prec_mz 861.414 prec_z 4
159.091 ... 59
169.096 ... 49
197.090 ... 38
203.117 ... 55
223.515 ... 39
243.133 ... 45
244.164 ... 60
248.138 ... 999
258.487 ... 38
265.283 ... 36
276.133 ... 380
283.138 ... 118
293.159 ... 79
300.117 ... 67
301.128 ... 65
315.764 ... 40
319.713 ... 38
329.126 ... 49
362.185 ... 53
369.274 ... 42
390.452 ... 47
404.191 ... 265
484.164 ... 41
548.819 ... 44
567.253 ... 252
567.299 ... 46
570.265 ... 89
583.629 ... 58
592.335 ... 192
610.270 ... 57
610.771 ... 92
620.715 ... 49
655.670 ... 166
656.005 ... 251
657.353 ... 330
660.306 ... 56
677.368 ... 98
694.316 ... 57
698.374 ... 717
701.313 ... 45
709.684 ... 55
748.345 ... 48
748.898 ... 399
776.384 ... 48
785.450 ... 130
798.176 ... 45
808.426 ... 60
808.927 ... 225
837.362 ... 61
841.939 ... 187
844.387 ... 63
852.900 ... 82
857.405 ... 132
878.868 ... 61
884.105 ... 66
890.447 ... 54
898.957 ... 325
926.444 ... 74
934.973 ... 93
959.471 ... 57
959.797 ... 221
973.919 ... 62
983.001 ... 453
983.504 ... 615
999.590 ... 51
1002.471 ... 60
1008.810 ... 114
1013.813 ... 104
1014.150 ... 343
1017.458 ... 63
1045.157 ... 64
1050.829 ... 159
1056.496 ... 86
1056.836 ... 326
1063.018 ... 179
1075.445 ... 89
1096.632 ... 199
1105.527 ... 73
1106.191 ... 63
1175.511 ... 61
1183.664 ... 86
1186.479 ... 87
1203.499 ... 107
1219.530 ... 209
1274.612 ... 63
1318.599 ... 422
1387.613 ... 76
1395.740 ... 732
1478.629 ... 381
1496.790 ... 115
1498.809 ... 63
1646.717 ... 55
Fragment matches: 159.09 -> Imm-W | 169.10 -> internal-PA | 248.14 -> a2 | 276.13 -> b2 | 283.14 -> internal-PAN | 300.12 -> internal-PDS | 301.13 -> internal-NW | 329.13 -> internal-C(cam)PA | 404.19 -> b3 | 548.82 -> y11(2+) | 567.25 -> b4 | 570.27 -> internal-PANWT | 592.34 -> y12(2+) | 610.27 -> b10(2+) | 655.67 -> y19(3+) | 656.01 -> y19(3+) iso1 | 657.35 -> y7 | 698.37 -> y14(2+) | 748.90 -> y15(2+) | 785.45 -> y8 | 841.94 -> y16(2+) | 890.45 -> y17-NH3(2+) | 898.96 -> y17(2+) | 926.44 -> y26(3+) | 959.47 -> y27(3+) | 973.92 -> b16(2+) | 983.00 -> y19(2+) | 983.50 -> y19(2+) iso1 | 1013.81 -> y28(3+) | 1014.15 -> y28(3+) iso1 | 1056.50 -> y29(3+) | 1063.02 -> y20(2+) | 1096.63 -> y11 | 1105.53 -> y30(3+) | 1183.66 -> y12 | 1219.53 -> b10 | 1318.60 -> b11 | 1395.74 -> y14 | 1478.63 -> b12 | 1496.79 -> y15 | 1646.72 -> b14
Call: (cam)-AFQYVETHGEVC(cam)PANWTPDSPTIKPSPAASK
Probability correct: 55%
Competing matches: something else (45%)
Neutral mass: 3441.627 Da

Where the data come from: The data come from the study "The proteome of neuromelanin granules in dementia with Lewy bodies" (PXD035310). Organism of origin: Homo sapiens. Proteins were cut into peptides with trypsin. The instrument in this experiment was Orbitrap Fusion Lumos; ions were fragmented by HCD.